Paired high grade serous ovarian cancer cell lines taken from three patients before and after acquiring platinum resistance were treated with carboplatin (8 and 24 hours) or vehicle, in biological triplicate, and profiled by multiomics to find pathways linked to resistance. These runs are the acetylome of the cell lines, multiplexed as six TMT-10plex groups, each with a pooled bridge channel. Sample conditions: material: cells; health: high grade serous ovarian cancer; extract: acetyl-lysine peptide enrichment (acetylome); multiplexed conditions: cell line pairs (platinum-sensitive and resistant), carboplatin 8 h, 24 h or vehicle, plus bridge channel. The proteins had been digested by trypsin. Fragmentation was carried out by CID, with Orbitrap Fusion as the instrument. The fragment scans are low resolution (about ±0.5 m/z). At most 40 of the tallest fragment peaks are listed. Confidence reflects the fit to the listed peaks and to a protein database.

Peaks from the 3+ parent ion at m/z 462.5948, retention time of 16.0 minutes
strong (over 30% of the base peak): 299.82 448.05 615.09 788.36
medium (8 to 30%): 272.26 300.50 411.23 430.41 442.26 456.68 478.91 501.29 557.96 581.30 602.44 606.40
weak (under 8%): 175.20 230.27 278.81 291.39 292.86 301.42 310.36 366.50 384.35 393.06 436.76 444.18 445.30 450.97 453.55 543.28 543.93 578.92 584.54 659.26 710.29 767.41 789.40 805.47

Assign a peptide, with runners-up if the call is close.
(tmt)-AEATGEK(ac)RPR
Confidence: 99%
Runners-up: nothing close

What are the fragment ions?
175.20,y1
272.26,y2
299.82,y4++
393.06,y6++
411.23,y3-NH3
430.41,b2
456.68,precursor-H2O+++
478.91,y8++
501.29,b3
543.28,y9++
557.96,b8++
581.30,y4-NH3
602.44,b4
606.40,b9++
659.26,b5
788.36,b6
789.40,b6 isotope

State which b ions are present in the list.
b2, b3, b4, b5, b6, b8 and b9.

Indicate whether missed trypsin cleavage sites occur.
Missed sites: 0.